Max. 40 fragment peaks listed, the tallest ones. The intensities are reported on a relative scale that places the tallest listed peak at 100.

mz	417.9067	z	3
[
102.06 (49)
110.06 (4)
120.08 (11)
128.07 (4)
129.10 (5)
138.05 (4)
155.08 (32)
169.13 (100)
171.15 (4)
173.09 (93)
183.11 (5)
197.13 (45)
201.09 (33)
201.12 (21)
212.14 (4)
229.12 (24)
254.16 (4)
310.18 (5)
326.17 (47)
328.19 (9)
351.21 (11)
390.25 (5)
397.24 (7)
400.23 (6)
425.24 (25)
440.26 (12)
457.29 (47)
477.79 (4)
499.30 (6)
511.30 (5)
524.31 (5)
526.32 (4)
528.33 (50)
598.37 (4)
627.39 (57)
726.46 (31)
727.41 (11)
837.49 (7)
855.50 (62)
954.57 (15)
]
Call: AEPVEVVAPRGK - 99%
PTMs: none
Formula: C55H94N16O17
Theoretical neutral mass: 1250.6983 Da
Intensity explained: 88%
Bond coverage: 7 of 11
Protein: Poly [ADP-ribose] polymerase 1 (PARP1, P09874)
Taxon: Homo sapiens
Order not fixed by the main ion series: A1-E2, P9-K12
What each peak is:
102.06  imm(E)
129.10  y1-H2O
169.13  int PV-CO
173.09  a2
197.13  int PV
201.09  b2
201.12  int VE-CO
229.12  int VE
254.16  int PR
310.18  int VEV-H2O
326.17  int EPV
328.19  int VEV
351.21  y10+++
425.24  int PVEV
440.26  y4-NH3
457.29  y4
477.79  y9++
511.30  y5-NH3
524.31  int PVEVV
526.32  y10++
528.33  y5
627.39  y6
726.46  y7
837.49  y8-H2O
855.50  y8
954.57  y9

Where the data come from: Taxon: Homo sapiens. The sample: material: T lymphocyte nuclei; extract: TiO2 phosphopeptide enrichment; silac mix: resting vs IL-2 stimulated 5 min. Digestion enzyme: trypsin. Fragmentation was done with HCD.